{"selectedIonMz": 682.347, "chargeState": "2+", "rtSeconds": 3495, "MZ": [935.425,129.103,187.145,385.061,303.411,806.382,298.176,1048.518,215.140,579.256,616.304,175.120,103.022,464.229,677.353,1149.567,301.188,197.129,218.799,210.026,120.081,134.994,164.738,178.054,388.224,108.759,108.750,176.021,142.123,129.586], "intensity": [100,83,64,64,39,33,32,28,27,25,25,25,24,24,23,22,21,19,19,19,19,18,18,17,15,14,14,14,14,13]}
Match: LTTIENLDSCVR - secure, 99%
Mods: none | Matched intensity: 46% | Order taken from the database: L1-T2, N6-L7, S9-V11
Marked peaks:
mz,ion
935.425,y8
187.145,a2
806.382,y7
298.176,b3-H2O
1048.518,y9
215.140,b2
579.256,y5
175.120,y1
464.229,y4
1149.567,y10
197.129,b2-H2O

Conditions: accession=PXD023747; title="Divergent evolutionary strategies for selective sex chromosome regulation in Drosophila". Source species: Drosophila virilis. The sample: treatment: FLAG pull-down of MSL2vir-FLAG; extract: anti-FLAG affinity purification, on-bead tryptic digest. Digestion protease: trypsin. Mass spectrometer: Q Exactive HF. Fragmentation method: HCD.